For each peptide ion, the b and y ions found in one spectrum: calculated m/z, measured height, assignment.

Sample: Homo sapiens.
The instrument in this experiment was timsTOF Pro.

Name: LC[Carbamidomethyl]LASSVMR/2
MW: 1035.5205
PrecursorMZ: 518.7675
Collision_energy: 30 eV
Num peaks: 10
274.122 23 b2
306.159 8 y2
387.206 4 b3
405.228 11 y3
492.260 17 y4
579.292 11 y5
632.307 9 b6
650.329 100 y6
763.413 74 y7
923.444 11 y8

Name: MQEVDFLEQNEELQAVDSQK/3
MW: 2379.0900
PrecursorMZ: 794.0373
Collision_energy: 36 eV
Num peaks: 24
260.106 7 b2
275.171 20 y2
362.203 21 y3
389.149 60 b3
444.743 22 y8++
477.230 57 y4
488.217 77 b4
576.299 27 y5
603.244 32 b5
647.336 100 y6
750.313 46 b6
759.358 25 y13++
775.394 54 y7
863.397 25 b7
888.479 35 y8
946.947 11 y16++
992.439 14 b8
1017.521 42 y9
1061.003 16 y18++
1120.498 33 b9
1146.564 19 y10
1260.607 5 y11
1363.583 13 b11
1492.626 9 b12

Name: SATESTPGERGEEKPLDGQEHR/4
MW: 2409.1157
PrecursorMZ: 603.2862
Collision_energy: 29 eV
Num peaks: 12
312.178 83 y2
313.654 57 y5++
371.167 27 y6++
441.220 59 y3
476.236 66 y8++
569.279 9 y4
626.300 72 y5
741.327 100 y6
854.411 17 y7
917.446 33 y16++
951.464 19 y8
1011.485 38 y18++

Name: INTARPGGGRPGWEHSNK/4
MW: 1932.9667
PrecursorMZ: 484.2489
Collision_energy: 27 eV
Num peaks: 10
261.156 51 y2
348.188 16 y3
477.725 18 y8++
485.247 43 y4
555.776 68 y9++
612.797 46 y11++
614.289 71 y5
793.900 50 b15++
894.438 46 b17++
954.443 100 y8

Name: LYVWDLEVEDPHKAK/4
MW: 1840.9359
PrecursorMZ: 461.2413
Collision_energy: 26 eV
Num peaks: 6
346.245 66 y3
376.223 84 b3
483.304 66 y4
580.357 72 y5
824.426 100 y7
1165.621 66 y10

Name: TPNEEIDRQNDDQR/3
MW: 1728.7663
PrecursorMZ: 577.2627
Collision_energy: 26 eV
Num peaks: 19
303.178 49 y2
418.204 59 y3
442.193 42 b4
466.221 44 y7++
523.734 18 y8++
533.231 50 y4
571.236 31 b5
580.276 35 y9++
599.278 39 b10++
644.797 42 y10++
647.274 9 y5
684.320 29 b6
709.319 44 y11++
714.305 42 b12++
766.340 100 y12++
775.333 25 y6
778.335 45 b13++
799.347 21 b7
814.867 50 y13++

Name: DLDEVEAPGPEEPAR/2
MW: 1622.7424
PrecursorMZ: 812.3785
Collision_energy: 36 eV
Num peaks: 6
344.145 93 b3
472.251 100 y4
473.188 59 b4
772.336 57 b7
852.421 86 y8
923.458 31 y9

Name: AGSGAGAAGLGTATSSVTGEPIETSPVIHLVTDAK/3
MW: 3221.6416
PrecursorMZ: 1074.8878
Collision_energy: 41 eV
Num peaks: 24
273.119 36 b4
333.177 100 y3
344.156 32 b5
434.225 38 y4
472.215 36 b7
543.252 71 b8
546.824 53 y10++
590.340 48 y11++
600.274 24 b9
640.864 58 y12++
713.358 45 b10
770.379 12 b11
783.436 33 y7
810.454 99 y15++
871.427 49 b12
942.464 24 b13
1043.512 45 b14
1090.576 14 y21++
1141.100 53 y22++
1176.618 46 y23++
1179.673 19 y11
1340.706 29 y27++
1376.224 11 y28++
1440.253 7 y30++